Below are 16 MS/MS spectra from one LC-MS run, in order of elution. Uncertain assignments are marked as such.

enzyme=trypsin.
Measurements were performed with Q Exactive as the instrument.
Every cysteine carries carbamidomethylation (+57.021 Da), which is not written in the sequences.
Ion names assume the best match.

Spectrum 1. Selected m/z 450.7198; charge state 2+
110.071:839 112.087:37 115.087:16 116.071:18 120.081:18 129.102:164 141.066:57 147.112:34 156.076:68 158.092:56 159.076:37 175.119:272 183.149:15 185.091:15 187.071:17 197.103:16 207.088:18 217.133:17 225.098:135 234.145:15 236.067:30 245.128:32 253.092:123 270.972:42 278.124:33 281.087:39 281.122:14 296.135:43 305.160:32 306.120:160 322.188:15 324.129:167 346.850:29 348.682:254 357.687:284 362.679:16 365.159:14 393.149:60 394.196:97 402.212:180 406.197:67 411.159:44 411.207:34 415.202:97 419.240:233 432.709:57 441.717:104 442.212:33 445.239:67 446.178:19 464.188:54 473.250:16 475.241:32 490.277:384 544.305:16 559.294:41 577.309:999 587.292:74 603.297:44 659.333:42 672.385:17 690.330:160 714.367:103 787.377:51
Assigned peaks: 110.07 [immonium H] | 112.09 [immonium R-NH3] | 120.08 [immonium F] | 158.09 [y_1-NH3+] | 159.08 [a_2+] | 175.12 [y_1+] | 187.07 [b_2+] | 197.10 [HS-CO internal] | 207.09 [HS-H2O internal] | 217.13 [PF-CO internal] | 225.10 [HS internal] | 245.13 [PF internal] | 253.09 [DH internal] | 281.12 [b_6-H2O++] | 296.14 [a_3+] | 305.16 [y_2-NH3+] | 306.12 [b_3-H2O+] | 322.19 [y_2+] | 324.13 [b_3+] | 348.68 [y_6-H2O++] | 357.69 [y_6++] | 393.15 [b_4-H2O+] | 402.21 [y_3-NH3+] | 406.20 [y_7-H2O++] | 411.16 [b_4+] | 415.20 [y_7++] | 419.24 [y_3+] | 441.72 [p-H2O++] | 464.19 [b_5-H2O+] | 473.25 [y_4-NH3+] | 490.28 [y_4+] | 559.29 [y_5-H2O+] | 577.31 [y_5+] | 714.37 [y_6+]
Putative IDs:
  ADHSAPFR [almost certain]
Chemical formula: C39H57N13O12
Matched intensity: 79%
Residues the ladder does not order: none

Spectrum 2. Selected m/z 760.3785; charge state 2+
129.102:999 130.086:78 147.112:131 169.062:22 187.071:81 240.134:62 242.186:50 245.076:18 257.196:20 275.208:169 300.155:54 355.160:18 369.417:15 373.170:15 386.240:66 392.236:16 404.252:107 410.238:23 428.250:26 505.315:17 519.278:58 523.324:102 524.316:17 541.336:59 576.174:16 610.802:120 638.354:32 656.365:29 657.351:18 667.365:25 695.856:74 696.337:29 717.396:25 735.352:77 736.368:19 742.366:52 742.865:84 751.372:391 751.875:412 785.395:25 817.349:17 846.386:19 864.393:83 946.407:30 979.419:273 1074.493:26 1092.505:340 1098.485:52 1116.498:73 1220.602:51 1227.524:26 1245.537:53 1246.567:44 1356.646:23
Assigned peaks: 129.10 [y_1-H2O+] | 130.09 [y_1-NH3+] | 147.11 [y_1+] | 169.06 [b_2-H2O+] | 187.07 [b_2+] | 242.19 [LK internal] | 245.08 [DE internal] | 257.20 [y_2-H2O+] | 275.21 [y_2+] | 300.16 [b_3+] | 355.16 [DEK-H2O internal] | 373.17 [DEK internal] | 386.24 [y_3-H2O+] | 404.25 [y_3+] | 410.24 [b_4-H2O+] | 428.25 [b_4+] | 519.28 [y_4+] | 523.32 [b_5-H2O+] | 541.34 [b_5+] | 610.80 [y_10++] | 638.35 [b_6-H2O+] | 656.37 [b_6+] | 695.86 [y_12++] | 735.35 [y_6+] | 751.37 [p-H2O++] | 751.88 [p-H2O++ 13C] | 785.40 [b_7+] | 846.39 [y_7-H2O+] | 864.39 [y_7+] | 979.42 [y_8+] | 1074.49 [y_9-H2O+] | 1092.51 [y_9+] | 1098.49 [b_10-H2O+] | 1116.50 [b_10+] | 1220.60 [y_10+] | 1227.52 [b_11-H2O+] | 1245.54 [b_11+]
Putative IDs:
  EGLKLDESEDEKK [almost certain]
Chemical formula: C63H106N16O27
Matched intensity: 89%
Residues the ladder does not order: S8-E9

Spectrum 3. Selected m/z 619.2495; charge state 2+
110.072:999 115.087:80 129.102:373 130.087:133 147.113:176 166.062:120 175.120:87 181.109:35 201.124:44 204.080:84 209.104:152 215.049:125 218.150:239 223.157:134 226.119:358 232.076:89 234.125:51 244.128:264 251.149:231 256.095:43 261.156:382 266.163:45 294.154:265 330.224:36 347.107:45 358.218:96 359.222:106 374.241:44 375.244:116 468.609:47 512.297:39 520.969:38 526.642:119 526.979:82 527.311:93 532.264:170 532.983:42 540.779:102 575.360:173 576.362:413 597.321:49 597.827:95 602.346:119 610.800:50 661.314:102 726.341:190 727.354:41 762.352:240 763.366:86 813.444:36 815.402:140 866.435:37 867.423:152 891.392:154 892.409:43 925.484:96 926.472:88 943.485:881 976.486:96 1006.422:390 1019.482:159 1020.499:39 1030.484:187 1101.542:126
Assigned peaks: 175.12 [y_1+] | 204.08 [a_2+] | 232.08 [b_2+] | 347.11 [b_3+] | 532.26 [y_4+] | 661.31 [y_5+] | 762.35 [y_6+] | 891.39 [y_7+] | 1006.42 [y_8+]
Putative IDs:
  ACDETEWNGR [highly likely]
Chemical formula: C49H72N16O20S
Matched intensity: 14%
Residues the ladder does not order: A1-C2, W7-G9

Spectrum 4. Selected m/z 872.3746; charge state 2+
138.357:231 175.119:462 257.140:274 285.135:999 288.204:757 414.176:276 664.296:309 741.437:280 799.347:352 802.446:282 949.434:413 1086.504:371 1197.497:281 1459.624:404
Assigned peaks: 175.12 [y_1+] | 257.14 [a_2+] | 285.14 [b_2+] | 414.18 [b_3+] | 664.30 [y_5+] | 949.43 [y_8+] | 1086.50 [y_9+] | 1459.62 [y_12+]
Putative IDs:
  FHEDEHGEVISECR [highly likely]
Chemical formula: C72H106N22O27S
Matched intensity: 62%
Residues the ladder does not order: F1-H2, D4-E5, G7-V9, I10-C13

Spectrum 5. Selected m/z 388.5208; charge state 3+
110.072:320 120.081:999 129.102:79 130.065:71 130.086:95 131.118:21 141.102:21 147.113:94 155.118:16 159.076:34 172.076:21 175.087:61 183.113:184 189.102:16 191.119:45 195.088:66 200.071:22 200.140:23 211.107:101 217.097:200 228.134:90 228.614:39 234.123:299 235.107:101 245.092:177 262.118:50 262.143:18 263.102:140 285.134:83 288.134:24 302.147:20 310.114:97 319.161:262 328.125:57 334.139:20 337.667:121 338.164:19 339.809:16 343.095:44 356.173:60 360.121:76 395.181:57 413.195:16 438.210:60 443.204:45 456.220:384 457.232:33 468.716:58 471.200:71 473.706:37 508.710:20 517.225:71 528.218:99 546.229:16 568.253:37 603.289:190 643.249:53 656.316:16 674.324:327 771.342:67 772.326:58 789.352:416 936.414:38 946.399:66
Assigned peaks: 110.07 [immonium H] | 120.08 [immonium F] | 129.10 [y_1-H2O+] | 130.09 [y_1-NH3+] | 147.11 [y_1+] | 195.09 [HG internal] | 200.14 [a_2+] | 211.11 [b_2-NH3+] | 228.13 [b_2+] | 228.61 [y_4++] | 234.12 [NF-CO internal] | 235.11 [FD-CO internal] | 262.12 [NF internal] | 262.14 [y_2+] | 263.10 [FD internal] | 285.13 [FH internal] | 302.15 [y_5++] | 310.11 [HGD internal] | 319.16 [y_3+] | 334.14 [FDA internal] | 337.67 [y_6++] | 356.17 [AFH internal] | 395.18 [y_7++] | 413.20 [AFHG internal] | 438.21 [y_4-H2O+] | 443.20 [b_8-NH3++] | 456.22 [y_4+] | 468.72 [y_8++] | 471.20 [DAFH internal] | 517.23 [y_9-NH3++] | 603.29 [y_5+] | 656.32 [y_6-H2O+] | 674.32 [y_6+] | 771.34 [y_7-H2O+] | 772.33 [y_7-NH3+] | 789.35 [y_7+] | 936.41 [y_8+]
Putative IDs:
  LNFDAFHGDK [almost certain]
Chemical formula: C53H74N14O16
Matched intensity: 77%
Residues the ladder does not order: L1-N2

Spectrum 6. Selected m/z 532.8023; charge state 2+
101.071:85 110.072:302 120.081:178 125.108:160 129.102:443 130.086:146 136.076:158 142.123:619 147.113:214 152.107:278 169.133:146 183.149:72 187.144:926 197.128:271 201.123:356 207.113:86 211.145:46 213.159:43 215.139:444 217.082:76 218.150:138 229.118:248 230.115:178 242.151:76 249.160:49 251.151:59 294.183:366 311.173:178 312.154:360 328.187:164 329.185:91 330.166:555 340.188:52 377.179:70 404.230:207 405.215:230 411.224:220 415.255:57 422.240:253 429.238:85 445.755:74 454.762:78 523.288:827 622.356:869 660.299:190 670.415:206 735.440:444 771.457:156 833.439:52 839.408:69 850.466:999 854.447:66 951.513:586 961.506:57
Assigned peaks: 101.07 [immonium Q] | 120.08 [immonium F] | 129.10 [y_1-H2O+] | 130.09 [y_1-NH3+] | 147.11 [y_1+] | 187.14 [a_2+] | 197.13 [b_2-H2O+] | 201.12 [VT internal] | 213.16 [IV internal] | 215.14 [b_2+] | 217.08 [TD internal] | 229.12 [DI internal] | 230.12 [TQ internal] | 294.18 [y_2+] | 311.17 [VTQ-H2O internal] | 312.15 [b_3-H2O+] | 328.19 [DIV internal] | 329.19 [VTQ internal] | 330.17 [b_3+] | 377.18 [TQF internal] | 404.23 [y_3-H2O+] | 405.22 [y_3-NH3+] | 422.24 [y_3+] | 429.24 [TDIV internal] | 523.29 [y_4+] | 622.36 [y_5+] | 735.44 [y_6+] | 833.44 [y_7-NH3+] | 850.47 [y_7+] | 951.51 [y_8+]
Putative IDs:
  LTDIVTQFK [almost certain]
Chemical formula: C49H81N11O15
Matched intensity: 74%
Residues the ladder does not order: none

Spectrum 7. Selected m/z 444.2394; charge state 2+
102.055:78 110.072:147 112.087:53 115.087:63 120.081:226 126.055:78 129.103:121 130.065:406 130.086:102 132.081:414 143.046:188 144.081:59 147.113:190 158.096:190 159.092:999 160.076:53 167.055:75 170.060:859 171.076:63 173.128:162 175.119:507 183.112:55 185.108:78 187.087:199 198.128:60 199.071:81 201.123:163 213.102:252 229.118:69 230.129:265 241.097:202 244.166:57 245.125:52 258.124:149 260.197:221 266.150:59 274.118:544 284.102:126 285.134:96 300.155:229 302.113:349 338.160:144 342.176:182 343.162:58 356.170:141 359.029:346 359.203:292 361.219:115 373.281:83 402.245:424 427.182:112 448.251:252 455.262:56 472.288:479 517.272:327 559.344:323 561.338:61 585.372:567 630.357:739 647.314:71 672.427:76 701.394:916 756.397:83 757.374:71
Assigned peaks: 112.09 [immonium R-NH3] | 159.09 [immonium W] | 175.12 [y_1+] | 230.13 [a_2+] | 258.12 [b_2+] | 300.16 [ALD internal] | 343.16 [LDN internal] | 402.25 [y_3+] | 517.27 [y_4+] | 630.36 [y_5+] | 701.39 [y_6+]
Putative IDs:
  WALDNLR [almost certain]
Chemical formula: C40H62N12O11
Matched intensity: 33%
Residues the ladder does not order: N5-L6

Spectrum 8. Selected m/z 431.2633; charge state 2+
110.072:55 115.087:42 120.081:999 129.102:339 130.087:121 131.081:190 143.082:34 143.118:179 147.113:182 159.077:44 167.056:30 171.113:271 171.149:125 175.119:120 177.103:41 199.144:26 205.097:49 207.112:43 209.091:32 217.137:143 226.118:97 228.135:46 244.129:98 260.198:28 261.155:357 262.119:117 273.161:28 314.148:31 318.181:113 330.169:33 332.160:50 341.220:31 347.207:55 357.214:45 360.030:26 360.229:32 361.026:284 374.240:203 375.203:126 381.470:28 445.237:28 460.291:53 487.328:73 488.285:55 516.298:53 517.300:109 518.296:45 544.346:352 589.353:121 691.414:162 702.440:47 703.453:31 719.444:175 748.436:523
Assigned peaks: 120.08 [immonium F] | 129.10 [y_1-H2O+] | 130.09 [y_1-NH3+] | 143.12 [a_2+] | 147.11 [y_1+] | 171.11 [b_2+] | 177.10 [GF-CO internal] | 205.10 [GF internal] | 228.14 [LN internal] | 244.13 [y_2-NH3+] | 261.16 [y_2+] | 262.12 [GFG internal] | 318.18 [b_3+] | 341.22 [LLN internal] | 347.21 [a_4+] | 357.21 [y_3-NH3+] | 374.24 [y_3+] | 375.20 [b_4+] | 460.29 [a_5+] | 487.33 [y_4+] | 488.29 [b_5+] | 544.35 [y_5+] | 691.41 [y_6+] | 748.44 [y_7+]
Putative IDs:
  LGFGLLNK [almost certain]
Chemical formula: C41H68N10O10
Matched intensity: 68%
Residues the ladder does not order: none

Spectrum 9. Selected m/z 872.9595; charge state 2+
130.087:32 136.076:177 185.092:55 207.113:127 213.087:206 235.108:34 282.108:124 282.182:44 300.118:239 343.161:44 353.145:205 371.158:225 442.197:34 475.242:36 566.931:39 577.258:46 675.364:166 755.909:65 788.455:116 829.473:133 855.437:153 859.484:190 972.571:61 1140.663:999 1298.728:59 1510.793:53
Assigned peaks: 130.09 [y_1-NH3+] | 136.08 [immonium Y] | 185.09 [PD-CO internal] | 207.11 [a_2+] | 213.09 [PD internal] | 235.11 [b_2+] | 282.11 [PDS-H2O internal] | 282.18 [PAL internal] | 300.12 [PDS internal] | 371.16 [APDS internal] | 675.36 [y_6+] | 755.91 [y_15++] | 788.46 [y_7+] | 859.48 [y_8+] | 972.57 [y_9+] | 1140.66 [y_11+] | 1298.73 [y_13+] | 1510.79 [y_15+]
Putative IDs:
  YAPDSAPALAINATIEK [highly likely]
Chemical formula: C78H125N19O26
Matched intensity: 81%
Residues the ladder does not order: Y1-A2, P3-D4, S5-A6, P7-A8, N12-K17

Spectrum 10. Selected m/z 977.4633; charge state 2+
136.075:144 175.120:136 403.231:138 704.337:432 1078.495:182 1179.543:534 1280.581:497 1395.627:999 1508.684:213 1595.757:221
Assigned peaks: 175.12 [y_1+] | 403.23 [y_3+] | 704.34 [y_5+] | 1078.50 [y_8+] | 1179.54 [y_9+] | 1280.58 [y_10+] | 1395.63 [y_11+] | 1508.68 [y_12+] | 1595.76 [y_13+]
Putative IDs:
  IGTSSIDTTCTIWDVER [almost certain]
Chemical formula: C82H132N22O31S
Matched intensity: 96%
Residues the ladder does not order: I1-S4, C10-I12, W13-D14, V15-E16

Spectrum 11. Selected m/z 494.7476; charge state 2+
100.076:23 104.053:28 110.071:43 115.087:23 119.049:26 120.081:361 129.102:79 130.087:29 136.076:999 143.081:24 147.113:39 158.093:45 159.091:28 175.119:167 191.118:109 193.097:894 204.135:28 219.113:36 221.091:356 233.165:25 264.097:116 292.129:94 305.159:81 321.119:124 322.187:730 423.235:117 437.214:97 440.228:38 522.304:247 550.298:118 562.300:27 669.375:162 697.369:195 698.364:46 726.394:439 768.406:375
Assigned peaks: 120.08 [immonium F] | 136.08 [immonium Y] | 158.09 [y_1-NH3+] | 175.12 [y_1+] | 191.12 [AF-CO internal] | 193.10 [a_2+] | 219.11 [AF internal] | 221.09 [b_2+] | 292.13 [b_3+] | 305.16 [y_2-NH3+] | 322.19 [y_2+] | 437.21 [y_3+] | 550.30 [y_4+] | 697.37 [y_5+] | 768.41 [y_6+]
Putative IDs:
  GYAFLDFR [almost certain]
Chemical formula: C48H65N11O12
Matched intensity: 73%
Residues the ladder does not order: G1-Y2

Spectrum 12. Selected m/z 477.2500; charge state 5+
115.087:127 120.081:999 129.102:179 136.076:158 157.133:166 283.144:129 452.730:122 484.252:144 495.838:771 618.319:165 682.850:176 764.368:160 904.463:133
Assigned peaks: 120.08 [immonium F] | 129.10 [y_1-H2O+] | 136.08 [immonium Y] | 283.14 [b_5++] | 452.73 [y_7++] | 484.25 [y_4+] | 618.32 [y_10++] | 764.37 [b_8+] | 904.46 [y_7+]
Putative IDs:
  QHLGEAGALAAGAFALYEKHEAK [about even]

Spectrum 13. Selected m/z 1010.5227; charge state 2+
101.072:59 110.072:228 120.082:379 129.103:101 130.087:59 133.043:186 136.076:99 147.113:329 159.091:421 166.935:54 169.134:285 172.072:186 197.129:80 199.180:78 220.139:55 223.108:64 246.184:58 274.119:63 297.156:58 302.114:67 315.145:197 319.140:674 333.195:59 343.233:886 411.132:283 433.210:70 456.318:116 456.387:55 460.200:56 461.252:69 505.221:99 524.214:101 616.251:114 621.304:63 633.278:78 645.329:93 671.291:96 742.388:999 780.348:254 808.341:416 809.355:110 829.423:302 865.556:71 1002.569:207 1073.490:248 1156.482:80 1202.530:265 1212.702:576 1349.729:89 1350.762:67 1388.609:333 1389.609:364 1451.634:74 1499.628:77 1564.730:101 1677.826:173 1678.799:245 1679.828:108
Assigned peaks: 101.07 [immonium Q] | 110.07 [immonium H] | 120.08 [immonium F] | 129.10 [y_1-H2O+] | 130.09 [y_1-NH3+] | 133.04 [immonium C(cam)] | 136.08 [immonium Y] | 147.11 [y_1+] | 223.11 [a_2+] | 246.18 [y_2+] | 297.16 [PAQ internal] | 343.23 [y_3+] | 411.13 [b_3+] | 456.32 [y_4+] | 524.21 [b_4+] | 671.29 [b_5+] | 780.35 [a_6+] | 808.34 [b_6+] | 865.56 [y_8+] | 1212.70 [y_11+] | 1451.63 [b_12+] | 1564.73 [b_13+] | 1677.83 [b_14+]
Putative IDs:
  SYCLFHPYSPAQLLPVK [almost certain]
Chemical formula: C96H142N22O24S
Matched intensity: 43%
Residues the ladder does not order: S1-C3, P7-S9, P10-Q12

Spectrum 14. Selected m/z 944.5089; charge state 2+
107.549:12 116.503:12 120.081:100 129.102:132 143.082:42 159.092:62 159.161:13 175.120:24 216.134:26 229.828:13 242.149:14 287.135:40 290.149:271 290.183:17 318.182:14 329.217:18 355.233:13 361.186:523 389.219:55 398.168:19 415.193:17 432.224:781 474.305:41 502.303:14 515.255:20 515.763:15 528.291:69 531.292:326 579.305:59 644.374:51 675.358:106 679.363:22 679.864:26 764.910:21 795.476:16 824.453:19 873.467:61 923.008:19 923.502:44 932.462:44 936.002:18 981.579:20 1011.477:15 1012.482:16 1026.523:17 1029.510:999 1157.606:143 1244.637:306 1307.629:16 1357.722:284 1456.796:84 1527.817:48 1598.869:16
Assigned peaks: 143.08 [AA internal] | 175.12 [y_1+] | 242.15 [QL internal] | 290.15 [y_2+] | 355.23 [QLL internal] | 361.19 [y_3+] | 415.19 [y_4-NH3+] | 432.22 [y_4+] | 531.29 [y_5+] | 644.37 [y_6+] | 679.36 [b_12++] | 679.86 [b_12++ 13C] | 936.00 [p-NH3++] | 1244.64 [b_11+] | 1357.72 [b_12+] | 1456.80 [b_13+] | 1527.82 [b_14+] | 1598.87 [b_15+]
Putative IDs:
  KRDAVAM[+15.9949]SQQLLVAADR [highly likely]
Chemical formula: C78H138N26O26S
Matched intensity: 55%
Residues the ladder does not order: K1-L11

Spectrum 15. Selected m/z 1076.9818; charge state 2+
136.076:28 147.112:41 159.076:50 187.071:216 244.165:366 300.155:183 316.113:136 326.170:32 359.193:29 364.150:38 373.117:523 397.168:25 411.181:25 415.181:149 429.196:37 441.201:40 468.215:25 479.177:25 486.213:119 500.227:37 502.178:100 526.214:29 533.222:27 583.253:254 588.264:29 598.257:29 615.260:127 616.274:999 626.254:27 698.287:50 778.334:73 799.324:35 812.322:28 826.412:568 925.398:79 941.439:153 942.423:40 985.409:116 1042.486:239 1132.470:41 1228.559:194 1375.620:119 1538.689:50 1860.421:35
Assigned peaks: 136.08 [immonium Y] | 147.11 [y_1+] | 159.08 [a_2+] | 187.07 [b_2+] | 244.17 [y_2+] | 300.16 [b_3+] | 316.11 [DAE internal] | 326.17 [DPL internal] | 359.19 [y_3+] | 364.15 [AEY internal] | 373.12 [PCD internal] | 397.17 [b_4-H2O+] | 415.18 [b_4+] | 429.20 [LDAE internal] | 479.18 [DAEY internal] | 486.21 [b_5+] | 583.25 [PLPCD internal] | 598.26 [y_5-H2O+] | 615.26 [b_6+] | 616.27 [y_5+] | 826.41 [y_7+] | 925.40 [b_8+] | 941.44 [y_8+] | 1042.49 [y_9+] | 1228.56 [y_10+] | 1375.62 [y_11+] | 1538.69 [y_12+]
Putative IDs:
  DALDAEYFWTDPLPCDPK [almost certain]
Chemical formula: C98H137N21O32S
Matched intensity: 86%
Residues the ladder does not order: D1-A2, P12-L13, P14-C15

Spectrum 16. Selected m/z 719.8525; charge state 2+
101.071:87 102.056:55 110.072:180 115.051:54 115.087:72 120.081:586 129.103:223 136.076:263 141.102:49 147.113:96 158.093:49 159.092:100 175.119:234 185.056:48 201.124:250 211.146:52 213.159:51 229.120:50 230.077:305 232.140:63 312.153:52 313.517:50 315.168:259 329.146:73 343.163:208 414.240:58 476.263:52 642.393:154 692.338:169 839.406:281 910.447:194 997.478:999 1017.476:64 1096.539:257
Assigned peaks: 102.06 [immonium E] | 115.05 [b_2+] | 120.08 [immonium F] | 158.09 [y_1-NH3+] | 175.12 [y_1+] | 201.12 [DL-CO internal] | 213.16 [LV internal] | 229.12 [DL internal] | 230.08 [b_3+] | 232.14 [y_2+] | 315.17 [a_4+] | 343.16 [b_4+] | 692.34 [y_6+] | 839.41 [y_7+] | 910.45 [y_8+] | 997.48 [y_9+] | 1096.54 [y_10+]
Putative IDs:
  GGDLVSAFAELM[+15.9949]GR [almost certain]
Chemical formula: C61H99N17O21S
Matched intensity: 71%
Residues the ladder does not order: A9-M12